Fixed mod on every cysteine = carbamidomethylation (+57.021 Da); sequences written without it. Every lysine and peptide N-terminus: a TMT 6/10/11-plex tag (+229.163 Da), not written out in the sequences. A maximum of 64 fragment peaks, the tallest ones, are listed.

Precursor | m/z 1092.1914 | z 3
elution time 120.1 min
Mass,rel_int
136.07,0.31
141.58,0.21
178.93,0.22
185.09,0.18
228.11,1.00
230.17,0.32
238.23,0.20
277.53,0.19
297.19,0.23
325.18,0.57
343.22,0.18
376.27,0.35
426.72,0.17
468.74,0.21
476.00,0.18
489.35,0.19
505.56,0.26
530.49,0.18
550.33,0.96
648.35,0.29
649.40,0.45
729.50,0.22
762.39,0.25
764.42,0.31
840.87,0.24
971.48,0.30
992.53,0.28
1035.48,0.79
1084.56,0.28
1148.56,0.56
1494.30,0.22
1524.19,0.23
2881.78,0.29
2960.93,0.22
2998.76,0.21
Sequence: LM[Oxidation]SANASDLPLNIECFM[Oxidation]NDLDVSSK (90%)
Modified residues: oxidation on M2 and oxidation on M17; Formula: C133[13C]8H230N32[15N]2O48S3; Calculated mass: 3273.5973 Da; Precursor error: -13.7 ppm; Explained intensity: 51%; Bonds covered: 9 of 24; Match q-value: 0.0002; From protein: Heat shock 70 kDa protein 4L (Hspa4l, P48722); Residues: 276-300; Measured neutral mass: 3273.552 Da; Residues whose order the peaks leave open: L1-A4, A6-D8, P10-N18, D19-L20
Fragment ions: y3 (550.33); b8 (1035.48); int PLN (325.18); b9 (1148.56); y4 (649.40); y1 (376.27); cleaved tag (230.17); y5 (764.42); b8-CH4SO (971.48); b4 (648.35); b9-CH4SO (1084.56); y7 (992.53); b5 (762.39)

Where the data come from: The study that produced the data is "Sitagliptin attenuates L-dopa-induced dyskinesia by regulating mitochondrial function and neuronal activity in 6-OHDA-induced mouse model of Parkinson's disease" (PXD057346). Organism(s): Mus musculus. Experimental condition: run type: fraction series; material: striatum; mixed conditions: vehicle + L-dopa and sitagliptin + L-dopa; fraction: fraction 07. Protease: trypsin. Fragmentation by HCD; spectra measured on Orbitrap Exploris 240.